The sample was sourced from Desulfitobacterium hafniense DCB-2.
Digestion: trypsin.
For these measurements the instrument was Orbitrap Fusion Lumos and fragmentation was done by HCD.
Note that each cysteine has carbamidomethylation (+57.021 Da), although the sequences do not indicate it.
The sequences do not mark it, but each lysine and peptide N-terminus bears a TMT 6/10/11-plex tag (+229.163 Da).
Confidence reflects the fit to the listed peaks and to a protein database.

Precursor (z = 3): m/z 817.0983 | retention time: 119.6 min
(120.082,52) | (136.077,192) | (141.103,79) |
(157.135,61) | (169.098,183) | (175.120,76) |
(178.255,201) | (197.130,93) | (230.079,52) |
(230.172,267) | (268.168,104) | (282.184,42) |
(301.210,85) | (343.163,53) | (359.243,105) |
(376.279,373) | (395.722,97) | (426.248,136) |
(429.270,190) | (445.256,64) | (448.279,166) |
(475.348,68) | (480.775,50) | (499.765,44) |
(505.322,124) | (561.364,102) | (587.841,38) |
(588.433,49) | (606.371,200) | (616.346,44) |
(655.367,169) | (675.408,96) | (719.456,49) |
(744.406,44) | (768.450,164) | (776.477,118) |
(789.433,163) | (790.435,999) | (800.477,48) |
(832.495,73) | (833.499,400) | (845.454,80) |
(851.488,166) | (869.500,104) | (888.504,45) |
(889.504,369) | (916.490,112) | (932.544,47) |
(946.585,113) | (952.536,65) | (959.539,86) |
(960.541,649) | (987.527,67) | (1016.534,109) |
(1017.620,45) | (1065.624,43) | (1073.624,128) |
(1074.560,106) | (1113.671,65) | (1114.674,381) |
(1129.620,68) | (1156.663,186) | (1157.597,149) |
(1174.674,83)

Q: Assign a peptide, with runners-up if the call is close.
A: AQPELTM(+15.99)LVM(+15.99)SAATQAADLAR (secure, 99%)

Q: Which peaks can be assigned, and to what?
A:
y1: 175.120
y3: 359.243
y6: 616.346
y7: 744.406
y8: 845.454
y9: 916.490
y10: 987.527
y11: 1074.560
b1: 301.210
b2: 429.270
b4: 655.367
b5: 768.450
b6: 869.500
b7: 1016.534
b8: 1129.620
y12-CH4SO: 1157.597
b6-H2O: 851.488
b7-CH4SO: 952.536
b8-CH4SO: 1065.624
intact tag: 230.172
Another precursor seems to contribute: AFLNDVAITYPAIGGLTEK, 3+, precursor 817.81. Ions: y1 376.279, b2 448.279, y2 505.322, b3 561.364, y3 606.371, b4 675.408, y4 719.456, y5 776.477, b5 790.435, y6 833.499, b6 889.504, y7 946.585, b7 960.541, y8 1017.620, b8 1073.624, y9 1114.674, b9 1174.674